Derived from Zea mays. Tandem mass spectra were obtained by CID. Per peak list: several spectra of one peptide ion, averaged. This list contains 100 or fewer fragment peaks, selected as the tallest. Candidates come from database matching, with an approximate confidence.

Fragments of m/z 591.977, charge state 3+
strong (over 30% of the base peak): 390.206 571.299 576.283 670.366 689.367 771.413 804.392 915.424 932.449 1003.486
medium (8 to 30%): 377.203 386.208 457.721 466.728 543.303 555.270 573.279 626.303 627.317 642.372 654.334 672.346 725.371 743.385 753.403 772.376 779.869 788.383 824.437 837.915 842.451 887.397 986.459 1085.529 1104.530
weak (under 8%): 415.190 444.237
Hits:
1) VVKDEVTAQDLWWGK: 0.99
Modifications: none | Chemical formula: C82H124N20O24 | Calculated mass: 1772.9097 Da | Share of listed intensity explained: 86% | Bond coverage: 10 of 14 | Organism: Zea mays
Identified fragments: b7-H2O 2+ = 377.20, b7 2+ = 386.21, y3 = 390.21, internal-DLW = 415.19, y7-H2O 2+ = 457.72, y7 2+ = 466.73, a5 = 543.30, b5 = 571.30, y4 = 576.28, a6 = 642.37, b6 = 670.37, y5-NH3 = 672.35, y5 = 689.37, b7-H2O = 753.40, b7 = 771.41, y13-NH3 2+ = 779.87, y13 2+ = 788.38, y6 = 804.39, b8-H2O = 824.44, y14 2+ = 837.92, b8 = 842.45, y7-NH3 = 915.42, y7 = 932.45, y8-NH3 = 986.46, y8 = 1003.49, b10 = 1085.53, y9 = 1104.53